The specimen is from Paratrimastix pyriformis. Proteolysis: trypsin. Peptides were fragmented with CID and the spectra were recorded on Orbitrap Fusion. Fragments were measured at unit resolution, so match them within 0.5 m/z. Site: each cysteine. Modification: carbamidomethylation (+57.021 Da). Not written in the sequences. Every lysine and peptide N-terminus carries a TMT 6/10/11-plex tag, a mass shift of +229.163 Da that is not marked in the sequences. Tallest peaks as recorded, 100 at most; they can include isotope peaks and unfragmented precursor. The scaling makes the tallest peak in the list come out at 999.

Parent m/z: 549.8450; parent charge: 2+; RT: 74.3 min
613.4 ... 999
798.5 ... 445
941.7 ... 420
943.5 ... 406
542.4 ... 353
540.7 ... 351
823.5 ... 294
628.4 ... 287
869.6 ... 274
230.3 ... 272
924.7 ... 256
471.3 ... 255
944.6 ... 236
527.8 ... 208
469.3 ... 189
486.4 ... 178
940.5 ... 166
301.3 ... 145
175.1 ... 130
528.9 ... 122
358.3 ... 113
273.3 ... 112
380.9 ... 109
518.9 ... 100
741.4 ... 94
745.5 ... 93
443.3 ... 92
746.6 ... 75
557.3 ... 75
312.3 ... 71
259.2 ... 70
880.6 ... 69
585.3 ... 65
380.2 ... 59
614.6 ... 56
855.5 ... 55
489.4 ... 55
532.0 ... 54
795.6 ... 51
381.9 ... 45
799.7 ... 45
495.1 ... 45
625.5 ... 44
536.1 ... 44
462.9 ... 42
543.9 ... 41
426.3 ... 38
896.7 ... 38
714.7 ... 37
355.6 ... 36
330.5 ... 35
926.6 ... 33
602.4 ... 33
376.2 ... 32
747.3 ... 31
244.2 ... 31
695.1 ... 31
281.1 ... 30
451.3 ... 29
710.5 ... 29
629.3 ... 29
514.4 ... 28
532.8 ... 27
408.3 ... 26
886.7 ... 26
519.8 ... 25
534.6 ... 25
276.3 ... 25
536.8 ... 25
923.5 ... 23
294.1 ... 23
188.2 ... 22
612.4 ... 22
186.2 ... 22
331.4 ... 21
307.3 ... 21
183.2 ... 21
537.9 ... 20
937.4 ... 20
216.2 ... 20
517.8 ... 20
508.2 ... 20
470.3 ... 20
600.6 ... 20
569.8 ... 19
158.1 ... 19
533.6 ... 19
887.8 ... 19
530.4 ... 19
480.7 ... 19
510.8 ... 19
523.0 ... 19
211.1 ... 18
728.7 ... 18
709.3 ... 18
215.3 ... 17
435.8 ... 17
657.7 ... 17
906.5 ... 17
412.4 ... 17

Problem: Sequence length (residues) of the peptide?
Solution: A total of 9 residues.

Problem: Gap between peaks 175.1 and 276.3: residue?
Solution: A gap of 101.2 fits threonine (T), residue mass 101.0.

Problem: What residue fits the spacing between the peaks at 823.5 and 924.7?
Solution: The residue mass of threonine (T) is 101.0, which matches the gap of 101.2.

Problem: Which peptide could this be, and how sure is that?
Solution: AGLAAPLTR (near certain, 99%)

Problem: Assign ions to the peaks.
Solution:
613.4 b5+
798.5 y8+
542.4 b4+
540.7 p-H2O++
823.5 b7+
628.4 y6+
924.7 b8+
471.3 b3+
469.3 y4-NH3+
486.4 y4+
301.3 b1+
175.1 y1+
358.3 b2+
273.3 a1+
741.4 y7+
443.3 a3+
557.3 y5+
259.2 y2-NH3+
585.3 a5+
799.7 y8+ isotope
710.5 b6+
629.3 y6+ isotope
276.3 y2+
470.3 y4-NH3+ isotope

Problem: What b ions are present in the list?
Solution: b1, b2, b3, b4, b5, b6, b7 and b8.

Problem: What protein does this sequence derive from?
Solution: Uncharacterized protein (PAPYR_10154, A0ABQ8U6N1), residues 108 to 116.

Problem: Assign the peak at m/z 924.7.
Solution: The ion observed at m/z 924.7 is b8+. It represents the first 8 residues (AGLAAPLT), charge 1+.